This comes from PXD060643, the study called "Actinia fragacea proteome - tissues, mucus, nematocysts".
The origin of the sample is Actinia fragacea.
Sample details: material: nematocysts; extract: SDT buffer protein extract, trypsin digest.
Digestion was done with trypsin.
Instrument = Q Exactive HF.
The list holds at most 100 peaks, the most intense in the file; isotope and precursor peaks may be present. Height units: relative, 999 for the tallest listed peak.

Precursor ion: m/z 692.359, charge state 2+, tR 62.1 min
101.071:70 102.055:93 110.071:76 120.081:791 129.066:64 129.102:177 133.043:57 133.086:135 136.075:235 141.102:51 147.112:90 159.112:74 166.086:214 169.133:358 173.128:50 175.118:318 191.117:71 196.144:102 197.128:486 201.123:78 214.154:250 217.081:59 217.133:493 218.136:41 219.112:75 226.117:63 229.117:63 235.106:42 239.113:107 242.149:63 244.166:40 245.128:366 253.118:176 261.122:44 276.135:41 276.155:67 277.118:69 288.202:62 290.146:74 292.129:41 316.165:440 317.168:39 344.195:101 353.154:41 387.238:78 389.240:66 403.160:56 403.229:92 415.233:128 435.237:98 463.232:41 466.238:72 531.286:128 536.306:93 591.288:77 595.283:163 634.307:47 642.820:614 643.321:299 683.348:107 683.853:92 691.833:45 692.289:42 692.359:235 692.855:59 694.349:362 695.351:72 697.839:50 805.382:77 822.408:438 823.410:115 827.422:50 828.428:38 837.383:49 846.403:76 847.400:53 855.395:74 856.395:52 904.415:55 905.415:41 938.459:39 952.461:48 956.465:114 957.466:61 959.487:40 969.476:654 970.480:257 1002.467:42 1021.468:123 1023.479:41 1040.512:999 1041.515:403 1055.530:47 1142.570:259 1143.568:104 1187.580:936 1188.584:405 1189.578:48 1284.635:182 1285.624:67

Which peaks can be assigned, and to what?
y1	175.118
y2	290.146
y3	403.229
y4	531.286
y5	694.349
y6	822.408
y7	969.476
y8	1040.512
y9	1187.580
y10	1284.635
y10^2	642.820
b2	197.128
b3	344.195
b4	415.233
y6-NH3	805.382
y8-NH3	1023.479
y10-NH3^2	634.307
a2	169.133
a4	387.238
prec-H2O^2	683.348
prec^2	692.359
internal FA-CO	191.117
internal LD-CO	201.123
internal QL-CO	214.154
internal PF-CO	217.133
internal FA	219.112
internal LD	229.117
internal QL	242.149
internal PF	245.128
internal FQ	276.135
internal QY	292.129
internal PFA	316.165
internal PFAF	463.232
internal PFAFQ	591.288
Imm-Q	101.071
Imm-F	120.081
Imm-Y	136.075
internal PF-CO iso1	218.136
internal PFA iso1	317.168
y10^2 iso1	643.321
prec-H2O^2 iso1	683.853
prec^2 iso1	692.855
y5 iso1	695.351
y6 iso1	823.410
y7 iso1	970.480
y8 iso1	1041.515
y9 iso1	1188.584
y9 iso2	1189.578

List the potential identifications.
VPFAFQYQLDR (0.99)

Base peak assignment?
The ion y8 accounts for m/z 1040.512: the last 8 residues (AFQYQLDR), charge 1+.